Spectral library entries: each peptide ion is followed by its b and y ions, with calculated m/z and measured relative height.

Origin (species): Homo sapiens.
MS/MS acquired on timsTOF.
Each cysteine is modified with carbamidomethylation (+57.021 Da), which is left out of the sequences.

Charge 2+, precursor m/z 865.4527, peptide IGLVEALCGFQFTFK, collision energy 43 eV
(284.197,645) "b3",
(294.181,364) "y2",
(383.265,661) "b4",
(395.229,512) "y3",
(512.308,1000) "b5",
(542.297,537) "y4",
(583.345,372) "b6",
(670.356,479) "y5",
(696.429,388) "b7",
(817.424,678) "y6",
(874.446,306) "y7",
(1034.476,884) "y8",
(1147.560,471) "y9",
(1218.598,273) "y10",
(1347.640,521) "y11"

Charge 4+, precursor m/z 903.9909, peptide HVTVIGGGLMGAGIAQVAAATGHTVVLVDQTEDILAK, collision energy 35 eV
(331.234,328) "y3",
(338.182,224) "b3",
(361.203,382) "b8^2",
(395.221,340) "y7^2",
(417.745,340) "b9^2",
(437.251,295) "b4",
(444.318,241) "y4",
(483.266,203) "b10^2",
(511.776,1000) "b11^2",
(547.295,626) "b12^2",
(550.335,307) "b5",
(559.345,249) "y5",
(566.298,693) "y10^2",
(575.805,743) "b13^2",
(607.356,411) "b6",
(622.840,589) "y11^2",
(632.348,444) "b14^2",
(664.378,216) "b7",
(667.866,498) "b15^2",
(672.374,216) "y12^2",
(688.388,253) "y6",
(721.399,905) "b8",
(731.895,519) "b16^2",
(781.430,701) "b17^2",
(789.435,457) "y7",
(816.948,332) "b18^2",
(834.483,427) "b9",
(840.962,340) "y15^2",
(852.467,324) "b19^2",
(869.473,303) "y16^2",
(887.985,340) "b20^2",
(917.494,187) "y8",
(919.997,365) "y17^2",
(938.509,270) "b21^2",
(955.515,365) "y18^2",
(965.524,452) "b10",
(991.034,170) "y19^2",
(1022.545,357) "b11",
(1026.552,834) "y20^2",
(1032.521,178) "y9",
(1035.549,212) "b23^2",
(1076.086,374) "y21^2",
(1086.073,266) "b24^2",
(1093.582,104) "b12",
(1131.589,87) "y10",
(1135.607,253) "b25^2",
(1140.116,369) "y22^2",
(1150.604,46) "b13",
(1175.634,311) "y23^2",
(1185.142,195) "b26^2",
(1232.176,174) "y24^2",
(1241.684,378) "b27^2",
(1244.673,291) "y11",
(1260.687,249) "y25^2",
(1263.688,286) "b14",
(1324.716,261) "y27^2",
(1334.725,178) "b15",
(1343.742,216) "y12",
(1462.783,149) "b16",
(1561.852,162) "b17"

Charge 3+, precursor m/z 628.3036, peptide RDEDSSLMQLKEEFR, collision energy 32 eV
(467.700,543) "b8^2",
(580.273,543) "y4",
(603.237,543) "b5",
(690.269,1000) "b6",
(708.367,650) "y5",
(781.362,592) "b13^2",
(803.353,631) "b7",
(806.388,476) "y13^2",
(821.452,825) "y6",
(934.393,631) "b8",
(949.510,214) "y7",
(1062.452,854) "b9"

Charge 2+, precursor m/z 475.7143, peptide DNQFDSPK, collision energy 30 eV
(230.077,849) "b2",
(244.166,682) "y2",
(331.198,1000) "y3",
(446.225,477) "y4",
(593.293,432) "y5",
(721.352,333) "y6",
(804.316,288) "b7"

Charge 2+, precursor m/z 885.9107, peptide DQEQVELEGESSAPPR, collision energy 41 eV
(244.093,546) "b2",
(272.172,754) "y2",
(369.224,646) "y3",
(373.135,1000) "b3",
(440.262,608) "y4",
(501.194,654) "b4",
(600.262,977) "b5",
(614.326,446) "y6",
(729.305,185) "b6",
(743.368,446) "y7",
(800.390,500) "y8",
(842.389,738) "b7",
(929.432,808) "y9",
(971.432,608) "b8",
(1028.453,454) "b9",
(1042.516,69) "y10",
(1171.559,400) "y11",
(1270.627,277) "y12"

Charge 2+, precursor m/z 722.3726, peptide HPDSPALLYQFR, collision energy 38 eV
(350.146,516) "b3",
(613.309,505) "y4",
(718.352,247) "b7",
(726.393,1000) "y5",
(831.436,505) "b8",
(839.477,474) "y6",
(910.515,505) "y7",
(1007.567,722) "y8",
(1094.599,608) "y9",
(1209.626,680) "y10"

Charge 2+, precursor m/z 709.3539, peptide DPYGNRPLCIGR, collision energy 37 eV
(213.087,1000) "b2",
(345.224,431) "y3",
(376.150,195) "b3",
(505.255,496) "y4",
(547.215,634) "b5",
(618.339,471) "y5",
(703.316,431) "b6",
(715.392,732) "y6",
(913.453,390) "b8",
(1042.557,89) "y9",
(1073.483,439) "b9",
(1186.567,285) "b10",
(1205.621,236) "y10",
(1243.589,317) "b11"

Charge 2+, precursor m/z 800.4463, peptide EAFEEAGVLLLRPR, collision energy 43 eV
(272.172,682) "y2",
(477.198,324) "b4",
(541.357,243) "y4",
(654.441,486) "y5",
(677.278,410) "b6",
(767.525,1000) "y6",
(833.368,260) "b8",
(946.452,220) "b9",
(994.652,324) "y9",
(1059.536,254) "b10",
(1123.695,145) "y10",
(1425.774,52) "b13"

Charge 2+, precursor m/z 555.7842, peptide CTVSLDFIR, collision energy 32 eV
(262.086,340) "b2",
(288.203,246) "y2",
(361.154,367) "b3",
(435.271,377) "y3",
(550.298,400) "y4",
(663.382,525) "y5",
(750.414,1000) "y6",
(849.483,572) "y7",
(950.531,419) "y8"

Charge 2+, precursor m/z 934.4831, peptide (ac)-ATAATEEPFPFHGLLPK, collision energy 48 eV
(244.166,624) "y2",
(286.140,1000) "b3",
(357.177,780) "b4",
(357.250,64) "y3",
(458.225,873) "b5",
(470.334,354) "y4",
(527.355,766) "y5",
(587.267,199) "b6",
(664.414,461) "y6",
(716.310,887) "b7",
(908.535,844) "y8",
(1055.604,610) "y9",
(1057.484,199) "b10",
(1152.656,830) "y10",
(1281.699,369) "y11",
(1410.742,71) "y12",
(1511.717,546) "b14",
(1511.789,78) "y13"

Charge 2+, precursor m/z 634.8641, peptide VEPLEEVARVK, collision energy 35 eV
(326.171,1000) "b3",
(439.255,199) "b4",
(568.298,76) "b5",
(796.409,91) "b7",
(830.473,478) "y7",
(867.446,70) "b8",
(943.557,532) "y8",
(1040.610,90) "y9"

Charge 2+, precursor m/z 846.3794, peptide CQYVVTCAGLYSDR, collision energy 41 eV
(289.096,503) "b2",
(290.146,652) "y2",
(377.178,411) "y3",
(452.160,1000) "b3",
(551.228,738) "b4",
(653.325,156) "y5",
(710.347,482) "y6",
(941.415,865) "y8",
(1042.462,837) "y9",
(1141.531,298) "y10",
(1240.599,128) "y11",
(1403.662,340) "y12"

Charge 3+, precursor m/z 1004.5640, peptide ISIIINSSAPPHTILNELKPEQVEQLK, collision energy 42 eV
(314.207,408) "b3",
(427.292,569) "b4",
(517.298,269) "y4",
(540.376,415) "b5",
(654.418,1000) "b6",
(727.896,777) "y12^2",
(741.451,700) "b7",
(744.425,315) "y6",
(828.483,338) "b8",
(899.520,562) "b9",
(900.996,639) "b17^2",
(970.520,138) "y8",
(1008.560,885) "y17^2",
(1057.086,238) "y18^2",
(1092.605,823) "y19^2",
(1093.625,646) "b11",
(1098.615,300) "y9",
(1136.121,438) "y20^2",
(1179.637,400) "y21^2",
(1236.658,577) "y22^2",
(1293.200,331) "y23^2"

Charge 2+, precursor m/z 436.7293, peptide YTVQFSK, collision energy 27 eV
(265.118,551) "b2",
(381.213,464) "y3",
(492.245,1000) "b4",
(509.272,225) "y4",
(608.340,254) "y5",
(709.388,790) "y6",
(726.346,398) "b6"